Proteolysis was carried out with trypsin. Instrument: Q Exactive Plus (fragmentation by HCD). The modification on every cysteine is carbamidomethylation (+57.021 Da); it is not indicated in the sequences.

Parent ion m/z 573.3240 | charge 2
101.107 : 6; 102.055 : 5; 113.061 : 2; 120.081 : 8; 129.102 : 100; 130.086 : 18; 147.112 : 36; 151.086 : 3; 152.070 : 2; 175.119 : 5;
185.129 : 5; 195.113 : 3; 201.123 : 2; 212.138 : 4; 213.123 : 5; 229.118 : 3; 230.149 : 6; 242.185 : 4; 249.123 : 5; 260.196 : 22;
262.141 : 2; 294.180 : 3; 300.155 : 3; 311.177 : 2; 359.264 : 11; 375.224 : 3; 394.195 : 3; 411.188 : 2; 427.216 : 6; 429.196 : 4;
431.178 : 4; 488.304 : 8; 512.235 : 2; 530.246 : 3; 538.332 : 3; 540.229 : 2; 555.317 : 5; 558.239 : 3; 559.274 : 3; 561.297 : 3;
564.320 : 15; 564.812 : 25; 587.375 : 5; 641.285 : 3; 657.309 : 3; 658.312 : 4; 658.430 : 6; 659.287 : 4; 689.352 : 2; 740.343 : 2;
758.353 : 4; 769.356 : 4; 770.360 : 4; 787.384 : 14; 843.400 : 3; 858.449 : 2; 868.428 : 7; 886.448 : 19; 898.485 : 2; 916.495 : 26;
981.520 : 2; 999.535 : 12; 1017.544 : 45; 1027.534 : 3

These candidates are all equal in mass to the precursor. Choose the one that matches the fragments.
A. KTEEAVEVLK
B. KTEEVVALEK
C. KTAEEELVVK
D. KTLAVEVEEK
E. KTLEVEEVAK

A = KTEEAVEVLK. Match counts for b and y ions: 13 for A, 5 for B, 7 for C, 5 for D and 5 for E.

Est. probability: 0.99
Matched peaks: 101.107 = a1, 102.055 = imm. E, 129.102 = y1-H2O, 130.086 = y1-NH3, 147.112 = y1, 201.123 = int(VE-CO), 212.138 = b2-H2O, 213.123 = b2-NH3, 229.118 = int(VE), 230.149 = b2, 242.185 = y2-H2O, 260.196 = y2, 300.155 = int(EAV), 359.264 = y3, 394.195 = b7^2, 429.196 = int(EEAV), 431.178 = int(TEEA), 488.304 = y4, 559.274 = b5, 564.320 = prec-H2O^2, 564.812 = prec-NH3^2, 587.375 = y5, 770.360 = b7-NH3, 787.384 = b7, 858.449 = a8, 886.448 = b8, 898.485 = y8-H2O, 916.495 = y8, 981.520 = b9-H2O, 999.535 = b9, 1017.544 = y9